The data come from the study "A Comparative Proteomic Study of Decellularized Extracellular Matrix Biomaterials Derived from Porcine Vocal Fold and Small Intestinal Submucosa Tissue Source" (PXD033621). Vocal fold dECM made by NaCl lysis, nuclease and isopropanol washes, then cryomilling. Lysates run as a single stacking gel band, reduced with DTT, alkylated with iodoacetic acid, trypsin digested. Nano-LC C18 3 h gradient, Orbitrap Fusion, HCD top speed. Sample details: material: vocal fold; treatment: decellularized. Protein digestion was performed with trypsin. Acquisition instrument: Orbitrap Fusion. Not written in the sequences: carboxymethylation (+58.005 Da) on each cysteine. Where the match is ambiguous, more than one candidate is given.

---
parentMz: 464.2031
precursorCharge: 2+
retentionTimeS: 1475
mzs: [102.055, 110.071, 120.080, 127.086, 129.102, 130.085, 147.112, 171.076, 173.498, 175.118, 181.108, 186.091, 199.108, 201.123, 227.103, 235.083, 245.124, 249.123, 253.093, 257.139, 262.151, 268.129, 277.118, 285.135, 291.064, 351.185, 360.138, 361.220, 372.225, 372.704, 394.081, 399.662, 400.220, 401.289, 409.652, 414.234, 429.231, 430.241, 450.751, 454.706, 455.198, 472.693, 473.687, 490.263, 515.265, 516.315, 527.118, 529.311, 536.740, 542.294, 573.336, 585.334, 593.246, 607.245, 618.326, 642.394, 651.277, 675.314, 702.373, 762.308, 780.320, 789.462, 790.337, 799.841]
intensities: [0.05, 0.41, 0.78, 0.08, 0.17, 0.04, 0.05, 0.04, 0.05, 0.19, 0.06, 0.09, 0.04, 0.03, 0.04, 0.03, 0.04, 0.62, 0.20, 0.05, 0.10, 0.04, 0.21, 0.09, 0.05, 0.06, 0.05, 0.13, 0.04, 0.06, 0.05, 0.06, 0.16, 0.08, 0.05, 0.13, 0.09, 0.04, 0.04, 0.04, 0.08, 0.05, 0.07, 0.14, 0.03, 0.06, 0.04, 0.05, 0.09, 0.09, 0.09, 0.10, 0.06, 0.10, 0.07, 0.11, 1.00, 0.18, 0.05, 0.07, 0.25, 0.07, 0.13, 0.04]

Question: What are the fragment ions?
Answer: y1+ = 175.118; y2+ = 262.151; y3+ = 361.220; y4+ = 490.263; y5+ = 651.277; y6+ = 780.320; b2+ = 277.118; y2-NH3+ = 245.124; y6-H2O+ = 762.308; a2+ = 249.123; internal EC = 291.064; imm. E = 102.055; imm. F = 120.080

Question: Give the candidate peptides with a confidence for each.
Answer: FECEVSR - probable, 90%

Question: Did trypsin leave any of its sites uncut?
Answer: Missed sites: 0.

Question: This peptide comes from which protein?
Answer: Titin (A0A480SN35), residues 6634 to 6640 (shared; other genes: 18).

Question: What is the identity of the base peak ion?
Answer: At m/z 651.277: y5+, corresponding to the last 5 residues (CEVSR), charge 1+.

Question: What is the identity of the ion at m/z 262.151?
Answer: Ion y2+ is the peak at m/z 262.151: the last 2 residues (SR), charge 1+.